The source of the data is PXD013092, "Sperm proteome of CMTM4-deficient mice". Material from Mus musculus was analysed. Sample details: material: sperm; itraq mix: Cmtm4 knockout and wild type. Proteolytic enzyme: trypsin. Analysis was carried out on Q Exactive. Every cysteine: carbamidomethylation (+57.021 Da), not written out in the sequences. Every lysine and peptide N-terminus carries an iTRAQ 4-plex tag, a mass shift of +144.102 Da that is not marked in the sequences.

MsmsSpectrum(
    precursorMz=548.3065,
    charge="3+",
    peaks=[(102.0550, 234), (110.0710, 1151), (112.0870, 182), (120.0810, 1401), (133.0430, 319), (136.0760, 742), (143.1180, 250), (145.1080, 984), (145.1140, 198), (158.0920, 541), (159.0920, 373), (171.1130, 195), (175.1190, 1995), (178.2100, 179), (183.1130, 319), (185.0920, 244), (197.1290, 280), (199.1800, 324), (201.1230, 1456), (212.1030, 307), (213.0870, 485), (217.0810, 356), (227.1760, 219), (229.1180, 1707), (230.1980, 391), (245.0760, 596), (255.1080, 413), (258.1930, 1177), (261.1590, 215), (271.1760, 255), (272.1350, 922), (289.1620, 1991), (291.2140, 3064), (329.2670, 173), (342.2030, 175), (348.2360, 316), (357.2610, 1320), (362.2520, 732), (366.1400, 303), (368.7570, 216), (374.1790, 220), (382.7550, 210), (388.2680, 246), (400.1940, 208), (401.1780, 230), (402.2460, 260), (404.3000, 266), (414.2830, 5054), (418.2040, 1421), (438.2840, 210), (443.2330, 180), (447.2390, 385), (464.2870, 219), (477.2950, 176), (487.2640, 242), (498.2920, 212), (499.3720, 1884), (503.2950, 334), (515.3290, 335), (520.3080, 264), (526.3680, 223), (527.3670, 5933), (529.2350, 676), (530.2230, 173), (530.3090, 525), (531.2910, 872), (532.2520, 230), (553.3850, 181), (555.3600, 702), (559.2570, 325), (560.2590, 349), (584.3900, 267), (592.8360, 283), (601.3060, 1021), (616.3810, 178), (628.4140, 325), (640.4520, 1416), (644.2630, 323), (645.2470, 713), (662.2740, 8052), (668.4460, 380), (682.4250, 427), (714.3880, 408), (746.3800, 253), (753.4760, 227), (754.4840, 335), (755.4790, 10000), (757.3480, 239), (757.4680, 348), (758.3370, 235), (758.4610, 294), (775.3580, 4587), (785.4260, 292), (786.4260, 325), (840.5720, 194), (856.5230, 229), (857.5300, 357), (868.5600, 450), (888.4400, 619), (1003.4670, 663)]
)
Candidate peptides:
1. LVGILDILDEENR | 0.99
PTMs: only the fixed ones
Calculated mass: 1641.9059 Da
Precursor error: -5.0 ppm
Intensity explained: 70%
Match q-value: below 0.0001
Protein match: Unconventional myosin-VI (Myo6, Q64331)
Location: 522-534
Species: Mus musculus
Neutral mass: 1641.898 Da
Ions assigned: E immonium = 102.0550, R-NH3 immonium = 112.0870, internal-GI-CO = 143.1180, tag ion = 145.1080, y1-NH3 = 158.0920, internal-GI = 171.1130, y1 = 175.1190, internal-IL-CO = 199.1800, internal-LD-CO = 201.1230, internal-DE-CO = 217.0810, internal-IL = 227.1760, internal-LD = 229.1180, a1 = 230.1980, internal-DE = 245.0760, b1 = 258.1930, y2-NH3 = 272.1350, y2 = 289.1620, a2 = 329.2670, internal-ILD = 342.2030, b2 = 357.2610, y3-H2O = 400.1940, y3-NH3 = 401.1780, b3 = 414.2830, y3 = 418.2040, a4 = 499.3720, b4 = 527.3670, y4-H2O = 529.2350, y4-NH3 = 530.2230, b5 = 640.4520, y5-H2O = 644.2630, y5-NH3 = 645.2470, y5 = 662.2740, b6 = 755.4790, y6-H2O = 757.3480, y6-NH3 = 758.3370, y6 = 775.3580, a7 = 840.5720, b7 = 868.5600, y7 = 888.4400, y8 = 1003.4670